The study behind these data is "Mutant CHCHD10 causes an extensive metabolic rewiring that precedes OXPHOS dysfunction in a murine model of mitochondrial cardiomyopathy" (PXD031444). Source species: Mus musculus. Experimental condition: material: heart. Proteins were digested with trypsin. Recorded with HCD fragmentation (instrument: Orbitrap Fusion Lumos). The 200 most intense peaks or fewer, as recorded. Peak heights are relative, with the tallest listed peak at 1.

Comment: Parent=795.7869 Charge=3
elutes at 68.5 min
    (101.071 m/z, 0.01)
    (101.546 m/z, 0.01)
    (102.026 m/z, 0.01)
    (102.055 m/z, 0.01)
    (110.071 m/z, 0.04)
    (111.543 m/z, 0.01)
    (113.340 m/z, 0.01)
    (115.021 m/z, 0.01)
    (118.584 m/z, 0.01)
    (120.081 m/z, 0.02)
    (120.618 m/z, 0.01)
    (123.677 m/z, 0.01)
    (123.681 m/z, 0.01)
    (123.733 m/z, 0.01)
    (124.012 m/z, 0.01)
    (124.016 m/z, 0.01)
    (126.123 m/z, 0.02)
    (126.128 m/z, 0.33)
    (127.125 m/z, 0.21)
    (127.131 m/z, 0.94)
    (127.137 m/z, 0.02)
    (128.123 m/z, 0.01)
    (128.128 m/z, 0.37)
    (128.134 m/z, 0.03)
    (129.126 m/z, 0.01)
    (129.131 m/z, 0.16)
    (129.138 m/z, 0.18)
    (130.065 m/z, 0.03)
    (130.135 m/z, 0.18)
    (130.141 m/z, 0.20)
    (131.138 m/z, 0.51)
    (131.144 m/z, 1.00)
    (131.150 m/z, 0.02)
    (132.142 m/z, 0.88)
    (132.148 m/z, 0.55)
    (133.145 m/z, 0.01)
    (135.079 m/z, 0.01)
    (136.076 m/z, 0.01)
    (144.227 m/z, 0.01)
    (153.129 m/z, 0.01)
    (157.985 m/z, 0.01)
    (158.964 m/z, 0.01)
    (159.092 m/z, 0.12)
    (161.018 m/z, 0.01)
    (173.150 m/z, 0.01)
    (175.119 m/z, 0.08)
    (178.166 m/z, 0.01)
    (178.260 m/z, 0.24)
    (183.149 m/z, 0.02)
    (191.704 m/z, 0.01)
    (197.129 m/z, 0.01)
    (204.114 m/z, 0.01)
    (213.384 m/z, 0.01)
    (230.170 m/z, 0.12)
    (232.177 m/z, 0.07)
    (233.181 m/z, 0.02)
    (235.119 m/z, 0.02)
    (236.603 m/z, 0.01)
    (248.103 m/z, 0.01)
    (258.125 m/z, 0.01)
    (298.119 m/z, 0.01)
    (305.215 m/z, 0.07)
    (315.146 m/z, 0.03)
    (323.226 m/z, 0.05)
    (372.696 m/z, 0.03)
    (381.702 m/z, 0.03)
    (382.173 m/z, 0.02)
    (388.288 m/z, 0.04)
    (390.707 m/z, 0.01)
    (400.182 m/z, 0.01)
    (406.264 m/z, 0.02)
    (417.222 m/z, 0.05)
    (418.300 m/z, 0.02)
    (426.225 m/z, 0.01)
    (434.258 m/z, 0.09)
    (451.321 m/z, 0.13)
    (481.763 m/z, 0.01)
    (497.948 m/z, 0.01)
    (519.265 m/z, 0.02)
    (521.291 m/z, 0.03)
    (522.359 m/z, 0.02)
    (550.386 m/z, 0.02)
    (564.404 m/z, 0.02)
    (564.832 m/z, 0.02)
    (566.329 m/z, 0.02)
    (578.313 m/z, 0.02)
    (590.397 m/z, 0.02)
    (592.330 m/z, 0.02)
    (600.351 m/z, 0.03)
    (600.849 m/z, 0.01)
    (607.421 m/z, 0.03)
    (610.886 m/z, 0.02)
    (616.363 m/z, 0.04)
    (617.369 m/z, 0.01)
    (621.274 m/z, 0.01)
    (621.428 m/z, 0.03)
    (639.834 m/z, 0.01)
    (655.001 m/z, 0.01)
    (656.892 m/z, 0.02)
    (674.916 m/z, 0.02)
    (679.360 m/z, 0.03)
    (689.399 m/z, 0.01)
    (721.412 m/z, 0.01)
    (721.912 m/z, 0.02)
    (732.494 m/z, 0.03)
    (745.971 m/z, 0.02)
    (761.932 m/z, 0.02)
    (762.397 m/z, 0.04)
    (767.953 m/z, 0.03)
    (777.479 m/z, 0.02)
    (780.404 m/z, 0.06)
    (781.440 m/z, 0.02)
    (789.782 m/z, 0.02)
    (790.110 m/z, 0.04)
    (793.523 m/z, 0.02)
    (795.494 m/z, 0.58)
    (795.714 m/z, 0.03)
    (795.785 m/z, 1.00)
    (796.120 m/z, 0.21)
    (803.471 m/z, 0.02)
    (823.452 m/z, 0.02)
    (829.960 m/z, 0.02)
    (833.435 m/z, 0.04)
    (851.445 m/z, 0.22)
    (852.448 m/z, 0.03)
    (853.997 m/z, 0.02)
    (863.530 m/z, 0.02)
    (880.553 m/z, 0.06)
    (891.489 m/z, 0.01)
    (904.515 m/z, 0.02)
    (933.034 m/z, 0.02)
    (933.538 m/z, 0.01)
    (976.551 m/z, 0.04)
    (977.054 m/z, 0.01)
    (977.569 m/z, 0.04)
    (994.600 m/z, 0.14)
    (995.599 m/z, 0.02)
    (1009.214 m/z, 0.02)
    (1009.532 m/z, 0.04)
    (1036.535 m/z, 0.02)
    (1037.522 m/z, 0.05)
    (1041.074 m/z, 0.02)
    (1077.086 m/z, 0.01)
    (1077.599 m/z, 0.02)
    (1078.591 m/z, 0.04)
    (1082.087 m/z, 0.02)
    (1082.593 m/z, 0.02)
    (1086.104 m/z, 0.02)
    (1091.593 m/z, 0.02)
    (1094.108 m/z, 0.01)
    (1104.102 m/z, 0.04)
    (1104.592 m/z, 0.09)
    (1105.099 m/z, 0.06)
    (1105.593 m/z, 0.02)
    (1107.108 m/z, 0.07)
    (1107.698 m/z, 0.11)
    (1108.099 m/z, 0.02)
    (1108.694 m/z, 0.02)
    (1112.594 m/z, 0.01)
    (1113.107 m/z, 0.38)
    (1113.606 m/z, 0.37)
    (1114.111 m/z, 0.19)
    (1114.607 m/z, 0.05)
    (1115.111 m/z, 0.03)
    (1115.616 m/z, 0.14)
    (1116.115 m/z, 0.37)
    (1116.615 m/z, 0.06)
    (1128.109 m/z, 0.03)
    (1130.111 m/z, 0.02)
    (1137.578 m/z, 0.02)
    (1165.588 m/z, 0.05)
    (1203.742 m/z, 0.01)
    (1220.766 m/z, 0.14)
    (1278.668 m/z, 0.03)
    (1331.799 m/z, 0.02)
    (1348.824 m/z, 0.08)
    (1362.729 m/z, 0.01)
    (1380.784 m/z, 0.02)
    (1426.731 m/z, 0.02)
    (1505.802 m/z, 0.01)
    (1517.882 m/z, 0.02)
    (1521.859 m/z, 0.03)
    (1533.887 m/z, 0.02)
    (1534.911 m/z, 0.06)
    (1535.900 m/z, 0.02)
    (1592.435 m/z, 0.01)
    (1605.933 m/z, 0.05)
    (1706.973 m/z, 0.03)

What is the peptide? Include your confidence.
(+304.21)-ESGTTAWQLINSSVK(+304.21)R [firm, 99%]

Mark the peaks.
175.119 y(1) | 607.421 y(2) | 793.523 y(4) | 880.553 y(5) | 994.600 y(6) | 1220.766 y(8) | 610.886 y(8)^2 | 1348.824 y(9) | 674.916 y(9)^2 | 1534.911 y(10) | 767.953 y(10)^2 | 1605.933 y(11) | 803.471 y(11)^2 | 1706.973 y(12) | 853.997 y(12)^2 | 904.515 y(13)^2 | 933.034 y(14)^2 | 976.551 y(15)^2 | 434.258 b(1) | 521.291 b(2) | 578.313 b(3) | 679.360 b(4) | 780.404 b(5) | 851.445 b(6) | 1037.522 b(7) | 1165.588 b(8) | 1278.668 b(9) | 1505.802 b(11) | 590.397 y(2)-NH3 | 863.530 y(5)-NH3 | 977.569 y(6)-NH3 | 1203.742 y(8)-NH3 | 1331.799 y(9)-NH3 | 1517.882 y(10)-NH3 | 762.397 b(5)-H2O | 833.435 b(6)-H2O | 406.264 a(1) | 823.452 a(6) | 1009.532 a(7) | 789.782 prec-H2O^3 | 790.110 prec-NH3^3 | 795.785 prec^3 | 258.125 AW internal | 315.146 WQ internal | 101.071 imm. Q | 102.055 imm. E | 159.092 imm. W | 305.215 intact tag | 126.123 reporter ion | 126.128 reporter ion | 127.125 reporter ion | 127.131 reporter ion | 127.137 reporter ion | 128.123 reporter ion | 128.128 reporter ion | 128.134 reporter ion | 129.126 reporter ion | 129.131 reporter ion | 129.138 reporter ion | 130.135 reporter ion | 130.141 reporter ion | 131.138 reporter ion | 131.144 reporter ion | 131.150 reporter ion | 132.142 reporter ion | 132.148 reporter ion | 133.145 reporter ion | 796.120 prec^3 isotope | 852.448 b(6) isotope | 933.538 y(14)^2 isotope | 977.054 y(15)^2 isotope | 995.599 y(6) isotope